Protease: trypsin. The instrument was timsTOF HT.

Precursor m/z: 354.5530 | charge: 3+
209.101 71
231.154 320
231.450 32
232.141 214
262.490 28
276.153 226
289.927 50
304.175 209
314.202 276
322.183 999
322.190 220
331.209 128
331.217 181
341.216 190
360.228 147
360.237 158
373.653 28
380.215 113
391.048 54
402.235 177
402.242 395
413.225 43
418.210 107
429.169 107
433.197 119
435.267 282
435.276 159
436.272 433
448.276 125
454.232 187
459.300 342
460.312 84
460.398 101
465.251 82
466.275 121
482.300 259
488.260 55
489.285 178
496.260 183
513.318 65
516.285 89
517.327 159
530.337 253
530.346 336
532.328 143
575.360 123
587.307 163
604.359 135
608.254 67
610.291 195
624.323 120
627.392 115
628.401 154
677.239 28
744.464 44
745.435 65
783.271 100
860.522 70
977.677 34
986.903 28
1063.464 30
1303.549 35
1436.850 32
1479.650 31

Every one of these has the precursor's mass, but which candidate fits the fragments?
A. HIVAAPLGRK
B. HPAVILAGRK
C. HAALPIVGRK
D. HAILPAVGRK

The answer is D.

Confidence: 90%
Marked peaks: 209.101 b(2), 304.175 b(3)-18, 314.202 y(6)^2, 322.190 b(3), 360.237 y(3), 435.267 b(4), 459.300 y(4), 513.318 y(5)-17, 530.337 y(5), 532.328 b(5), 627.392 y(6)